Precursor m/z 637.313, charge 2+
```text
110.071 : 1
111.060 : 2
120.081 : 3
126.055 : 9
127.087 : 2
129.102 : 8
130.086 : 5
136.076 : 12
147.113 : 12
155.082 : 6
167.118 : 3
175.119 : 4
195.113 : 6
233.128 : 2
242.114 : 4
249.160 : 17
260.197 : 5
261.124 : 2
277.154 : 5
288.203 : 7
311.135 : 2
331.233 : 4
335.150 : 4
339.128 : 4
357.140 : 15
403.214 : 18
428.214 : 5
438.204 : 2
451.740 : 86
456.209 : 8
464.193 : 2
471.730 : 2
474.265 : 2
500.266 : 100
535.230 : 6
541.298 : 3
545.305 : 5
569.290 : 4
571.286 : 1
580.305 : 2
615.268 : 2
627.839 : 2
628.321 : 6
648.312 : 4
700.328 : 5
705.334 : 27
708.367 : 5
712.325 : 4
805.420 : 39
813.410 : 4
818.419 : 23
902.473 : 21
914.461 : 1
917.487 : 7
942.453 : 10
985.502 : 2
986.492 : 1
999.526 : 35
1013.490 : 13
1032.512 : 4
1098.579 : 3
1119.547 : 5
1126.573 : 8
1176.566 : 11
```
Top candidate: PGSDVLGLAEC[Carbamidomethyl]R, 99%
PTMs: carbamidomethylation on C11 | Elemental formula: C52H88N16O19S | Calculated monoisotopic mass: 1272.6132 Da | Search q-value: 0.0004 | Measured neutral mass: 1272.611 Da | Order taken from the database: none
Ions assigned: a2 at 127.087 | b2 at 155.082 | y1 at 175.119 | b3 at 242.114 | y2 at 335.150 | b4-H2O at 339.128 | b4 at 357.140 | a5 at 428.214 | b5 at 456.209 | y3 at 464.193 | y4 at 535.230 | a6 at 541.298 | b6 at 569.290 | y5 at 648.312 | y6 at 705.334 | y7 at 818.419 | y8 at 917.487 | y9 at 1032.512 | y10 at 1119.547 | y11 at 1176.566

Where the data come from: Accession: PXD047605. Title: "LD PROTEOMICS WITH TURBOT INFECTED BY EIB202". Sample species: Scophthalmus maximus. Sample conditions: material: liver lipid droplets; time: 48 hours post-injection; treatment: PBS injection (control). Digestion was done with trypsin. Spectra from Q Exactive HF, fragmentation method HCD.